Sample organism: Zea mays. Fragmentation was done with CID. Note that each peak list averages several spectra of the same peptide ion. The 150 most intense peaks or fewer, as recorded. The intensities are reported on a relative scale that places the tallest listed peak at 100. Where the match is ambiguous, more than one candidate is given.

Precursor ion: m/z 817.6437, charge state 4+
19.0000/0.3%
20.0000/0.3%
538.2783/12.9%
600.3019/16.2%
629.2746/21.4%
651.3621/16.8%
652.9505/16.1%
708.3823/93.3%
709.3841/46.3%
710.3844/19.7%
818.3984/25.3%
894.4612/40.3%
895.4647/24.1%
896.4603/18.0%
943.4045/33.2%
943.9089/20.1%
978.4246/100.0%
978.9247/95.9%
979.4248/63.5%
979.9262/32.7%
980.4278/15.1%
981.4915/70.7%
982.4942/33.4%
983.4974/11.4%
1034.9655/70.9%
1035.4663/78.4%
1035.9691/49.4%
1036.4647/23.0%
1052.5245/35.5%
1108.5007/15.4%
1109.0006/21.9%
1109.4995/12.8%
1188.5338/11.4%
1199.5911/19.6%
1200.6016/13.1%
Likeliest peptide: FTC(+57.02)QVRPGSLGHENDDAAIFASWGIDYLK, 90%
Elemental formula: C146H215N39O45S
Calculated mass: 3266.5455 Da
Share of listed intensity explained: 88%
Backbone bonds with an ion: 8 of 28
Residues the ladder does not order: F1-A18, D26-K29
Peaks accounted for: b18 2+ at 978.4246, b18 2+ 13C at 978.9247, y6 at 708.3823, b19 2+ 13C at 1035.4663, b19 2+ at 1034.9655, y8 at 981.4915, b18 2+ 13C2 at 979.4248, b19 2+ 13C2 at 1035.9691, y6 13C at 709.3841, y7 at 894.4612, y9 at 1052.5245, y8 13C at 982.4942, b18 2+ 13C3 at 979.9262, y7 13C at 895.4647, b19 2+ 13C3 at 1036.4647, b20 2+ 13C at 1109.0006, y6 13C2 at 710.3844, y10 at 1199.5911, y7 13C2 at 896.4603, y5 at 651.3621, y10 2+ at 600.3019, b20 2+ at 1108.5007, y10 13C at 1200.6016, y4 at 538.2783, b20 2+ 13C2 at 1109.4995, y8 13C2 at 983.4974